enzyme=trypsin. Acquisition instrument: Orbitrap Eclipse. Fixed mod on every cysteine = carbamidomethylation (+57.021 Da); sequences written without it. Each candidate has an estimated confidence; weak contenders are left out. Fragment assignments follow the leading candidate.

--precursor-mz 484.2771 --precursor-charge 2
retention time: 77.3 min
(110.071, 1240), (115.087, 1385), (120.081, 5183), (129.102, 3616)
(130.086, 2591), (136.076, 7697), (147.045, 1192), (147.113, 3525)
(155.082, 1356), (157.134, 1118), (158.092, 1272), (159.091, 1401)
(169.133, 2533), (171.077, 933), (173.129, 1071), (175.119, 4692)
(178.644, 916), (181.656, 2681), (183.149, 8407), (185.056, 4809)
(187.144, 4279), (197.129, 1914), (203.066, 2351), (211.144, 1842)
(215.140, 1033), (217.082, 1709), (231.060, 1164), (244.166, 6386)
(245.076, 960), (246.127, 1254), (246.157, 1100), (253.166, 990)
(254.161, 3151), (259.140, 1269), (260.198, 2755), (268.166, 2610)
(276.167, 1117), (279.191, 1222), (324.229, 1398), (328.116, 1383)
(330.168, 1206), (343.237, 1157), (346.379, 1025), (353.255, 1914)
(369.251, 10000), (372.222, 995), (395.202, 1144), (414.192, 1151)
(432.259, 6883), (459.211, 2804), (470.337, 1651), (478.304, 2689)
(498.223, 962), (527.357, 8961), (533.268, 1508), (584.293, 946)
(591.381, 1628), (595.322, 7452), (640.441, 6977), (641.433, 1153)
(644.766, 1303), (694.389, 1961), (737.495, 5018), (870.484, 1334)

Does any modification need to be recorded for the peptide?
Nope.

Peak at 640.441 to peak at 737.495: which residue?
Between the peaks lies a gap of 97.054, matching proline (P), for which the residue mass is 97.053.

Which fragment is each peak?
* 147.113 = y1 +K
* 260.198 = y2 +I
* 470.337 = y4 +PI
* 527.357 = y5 +G
* 640.441 = y6 +L
* 737.495 = y7 +P
* 369.251 = y7^2
* 231.060 = b2 +DD
* 328.116 = b3 +P
* 498.223 = b5 +LG
* 129.102 = y1-H2O
* 130.086 = y1-NH3
* 203.066 = a2
* 268.166 = int PLG
* 324.229 = int PII
* 478.304 = int PLGPI

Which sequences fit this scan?
DDPLGPIIK - 99%

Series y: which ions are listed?
y1, y2, y4, y5, y6 and y7.

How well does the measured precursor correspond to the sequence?
The expected m/z is 484.2766, making the error +1.1 ppm.

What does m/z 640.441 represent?
Identity of m/z 640.441: y6 - the last 6 residues (LGPIIK), charge 1+.